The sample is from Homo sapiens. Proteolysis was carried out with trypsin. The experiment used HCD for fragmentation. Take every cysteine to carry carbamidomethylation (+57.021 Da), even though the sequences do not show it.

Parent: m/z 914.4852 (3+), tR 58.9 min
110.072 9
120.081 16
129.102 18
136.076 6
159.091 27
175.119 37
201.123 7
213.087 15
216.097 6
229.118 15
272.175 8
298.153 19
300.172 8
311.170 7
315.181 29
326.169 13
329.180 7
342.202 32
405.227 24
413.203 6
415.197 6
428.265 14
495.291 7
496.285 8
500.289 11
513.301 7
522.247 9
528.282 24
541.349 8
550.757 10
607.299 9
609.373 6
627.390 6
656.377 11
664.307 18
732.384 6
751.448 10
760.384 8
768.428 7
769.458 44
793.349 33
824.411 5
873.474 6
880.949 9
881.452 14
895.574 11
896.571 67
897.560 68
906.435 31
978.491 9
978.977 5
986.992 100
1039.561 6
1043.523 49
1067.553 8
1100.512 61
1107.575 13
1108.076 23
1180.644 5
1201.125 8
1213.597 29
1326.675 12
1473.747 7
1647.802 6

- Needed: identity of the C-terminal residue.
  That is arginine (R).

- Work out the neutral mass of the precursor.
  2740.434 Da, i.e. (m/z − 1.00728) × 3.

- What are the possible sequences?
  IDIWKIPDISSFLLGHIEGSDMVR [99%]

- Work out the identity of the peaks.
  110.072 -> immonium H | 120.081 -> immonium F | 159.091 -> immonium W | 175.119 -> y1+ | 201.123 -> a2+ | 213.087 -> PD internal | 229.118 -> b2+ | 272.175 -> IW-CO internal | 300.172 -> IW internal | 315.181 -> WK internal | 326.169 -> IPD internal | 342.202 -> b3+ | 405.227 -> y3+ | 413.203 -> PDIS internal | 415.197 -> DIW internal | 428.265 -> IWK internal | 500.289 -> a4+ | 522.247 -> y9++ | 528.282 -> b4+ | 541.349 -> IWKI internal | 550.757 -> y10++ | 607.299 -> y11++ | 656.377 -> b5+ | 664.307 -> y6+ | 751.448 -> b6-H2O+ | 769.458 -> b6+ | 793.349 -> y7+ | 824.411 -> y15++ | 880.949 -> y16++ | 881.452 -> y16++ isotope | 906.435 -> y8+ | 986.992 -> y18++ | 1039.561 -> b18++ | 1043.523 -> y19++ | 1100.512 -> y10+ | 1107.575 -> y20++ | 1108.076 -> y20++ isotope | 1213.597 -> y11+ | 1326.675 -> y12+ | 1473.747 -> y13+ | 1647.802 -> y15+